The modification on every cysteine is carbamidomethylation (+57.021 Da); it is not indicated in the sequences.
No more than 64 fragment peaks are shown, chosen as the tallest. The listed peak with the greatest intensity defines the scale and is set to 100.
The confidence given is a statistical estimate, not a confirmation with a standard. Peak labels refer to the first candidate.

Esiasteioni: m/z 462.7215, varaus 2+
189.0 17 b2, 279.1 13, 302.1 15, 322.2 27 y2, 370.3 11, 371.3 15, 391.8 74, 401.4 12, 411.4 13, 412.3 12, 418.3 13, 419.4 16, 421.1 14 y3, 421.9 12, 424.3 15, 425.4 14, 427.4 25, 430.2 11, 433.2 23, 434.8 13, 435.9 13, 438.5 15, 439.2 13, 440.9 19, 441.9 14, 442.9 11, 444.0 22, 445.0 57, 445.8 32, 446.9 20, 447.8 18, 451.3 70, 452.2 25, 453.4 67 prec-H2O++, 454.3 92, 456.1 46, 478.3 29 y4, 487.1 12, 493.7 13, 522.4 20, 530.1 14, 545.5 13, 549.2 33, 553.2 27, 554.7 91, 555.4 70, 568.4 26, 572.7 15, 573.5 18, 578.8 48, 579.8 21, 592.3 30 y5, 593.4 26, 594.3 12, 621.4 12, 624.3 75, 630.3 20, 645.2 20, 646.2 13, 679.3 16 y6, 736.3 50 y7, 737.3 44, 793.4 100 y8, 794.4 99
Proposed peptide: MGGSNGVFR
Confidence: 0.99
Modified residues: none; Theoretical neutral mass: 923.4283 Da; Error: +0.1 ppm; Share of listed intensity explained: 19%; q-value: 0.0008; Neutral mass: 923.428 Da; Order not shown by the fragments: F8-R9

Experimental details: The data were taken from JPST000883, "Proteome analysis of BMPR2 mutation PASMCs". Source species: Mus musculus. Conditions of this sample: material: pulmonary artery smooth muscle cells; treatment: hypoxia. enzyme=trypsin. What were the spectra measured on? Orbitrap Fusion ETD. Fragment tolerance: 0.5 m/z.